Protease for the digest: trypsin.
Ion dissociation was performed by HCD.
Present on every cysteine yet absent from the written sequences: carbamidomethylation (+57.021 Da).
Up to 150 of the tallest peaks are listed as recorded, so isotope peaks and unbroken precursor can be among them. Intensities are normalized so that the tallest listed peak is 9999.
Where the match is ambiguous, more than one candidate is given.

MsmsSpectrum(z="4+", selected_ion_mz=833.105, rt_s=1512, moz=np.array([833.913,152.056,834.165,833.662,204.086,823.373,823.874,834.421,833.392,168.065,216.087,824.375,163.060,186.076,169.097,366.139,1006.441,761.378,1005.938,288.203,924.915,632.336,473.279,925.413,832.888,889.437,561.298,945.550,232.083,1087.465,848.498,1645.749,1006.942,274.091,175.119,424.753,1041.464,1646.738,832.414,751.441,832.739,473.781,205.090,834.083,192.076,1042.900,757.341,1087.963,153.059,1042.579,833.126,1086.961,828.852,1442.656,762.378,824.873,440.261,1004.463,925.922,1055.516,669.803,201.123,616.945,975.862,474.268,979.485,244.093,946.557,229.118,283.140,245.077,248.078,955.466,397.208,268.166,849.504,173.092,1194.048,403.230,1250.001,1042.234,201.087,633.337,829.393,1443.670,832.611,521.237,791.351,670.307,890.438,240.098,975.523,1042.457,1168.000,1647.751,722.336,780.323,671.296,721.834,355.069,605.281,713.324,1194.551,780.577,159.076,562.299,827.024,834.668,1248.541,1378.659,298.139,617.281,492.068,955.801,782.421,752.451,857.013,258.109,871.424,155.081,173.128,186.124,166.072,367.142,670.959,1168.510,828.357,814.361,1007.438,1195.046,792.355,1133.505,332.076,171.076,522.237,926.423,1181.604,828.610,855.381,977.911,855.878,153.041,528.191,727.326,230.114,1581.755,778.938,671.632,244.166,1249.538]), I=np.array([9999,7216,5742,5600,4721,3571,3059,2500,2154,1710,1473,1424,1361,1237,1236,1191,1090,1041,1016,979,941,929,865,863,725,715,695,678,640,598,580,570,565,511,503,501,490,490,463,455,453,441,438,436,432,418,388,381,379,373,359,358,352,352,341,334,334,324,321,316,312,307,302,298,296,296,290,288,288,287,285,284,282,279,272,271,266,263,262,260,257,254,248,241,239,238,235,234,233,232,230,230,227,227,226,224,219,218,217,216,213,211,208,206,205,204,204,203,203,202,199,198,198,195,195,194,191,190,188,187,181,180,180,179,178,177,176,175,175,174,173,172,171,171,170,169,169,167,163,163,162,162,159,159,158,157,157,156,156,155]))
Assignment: TAM(+15.99)STPHVAEPAENEQDEQDEN(+0.98)GAEASADLR 0.65; else TAMSTP(+15.99)HVAEPAENEQDEQDEN(+0.98)GAEASADLR 0.30
The doubt is over which residue is modified.
Precursor neutral mass: 3328.391 Da
Assignments under the best match:
ion	m/z
b8-H2O	823.373
b8-H2O iso1	824.375
y7	761.378
y2	288.203
y6	632.336
y9	889.437
y5	561.298
b16-CH4SO	1645.749
y1	175.119
b10	1041.464
b16-CH4SO iso1	1646.738
p-NH3 4+	828.852
y7 iso1	762.378
y10	1004.463
b13 2+	669.803
y4	474.268
internal-N(+0.98)GA	244.093
internal-VAEP	397.208
b2	173.092
y3	403.230
y6 iso1	633.337
b10 2+	521.237
b15 2+	791.351
b13 2+ iso1	670.307
y9 iso1	890.438
internal-GAE-H2O	240.098
b16-CH4SO iso2	1647.751
b12 2+	605.281
y5 iso1	562.299
y12	1248.541
internal-AEP	298.139
internal-GAE	258.109
y9-H2O	871.424
b2-H2O	155.081
y11	1133.505
b16 2+	855.381
b16 2+ iso1	855.878
internal-ASA	230.114
y12 iso1	1249.538